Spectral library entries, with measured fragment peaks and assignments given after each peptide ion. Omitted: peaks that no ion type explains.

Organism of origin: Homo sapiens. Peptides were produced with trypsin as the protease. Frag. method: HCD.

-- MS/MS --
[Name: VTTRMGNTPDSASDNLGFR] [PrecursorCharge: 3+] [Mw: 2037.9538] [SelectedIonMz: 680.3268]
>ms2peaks
- 120.0808 | 10 <Imm-F>;
- 173.1265 | 26 <a2>;
- 175.1185 | 33 <y1>;
- 201.1225 | 14 <b2>;
- 213.0863 | 21 <internal PD>;
- 300.1176 | 11 <internal PDS>;
- 379.2100 | 12 <y3>;
- 580.7664 | 20 <b11^2+>;
- 606.3386 | 30 <y5>;
- 721.3547 | 18 <y6>;
- 760.3727 | 49 <b7>;
- 808.3928 | 100 <y7>;
- 833.4282 | 50 <a8>;
- 843.4085 | 17 <b8-H2O>;
- 861.4193 | 52 <b8>;
- 879.4238 | 33 <y8>;
- 961.4560 | 9 <y18-H2O^2+>;
- 966.4556 | 34 <y9>;
- 970.4464 | 11 <y18^2+>;
- 1081.4755 | 38 <y10>;
- 1178.5308 | 34 <y11>
Estimated probability: 99%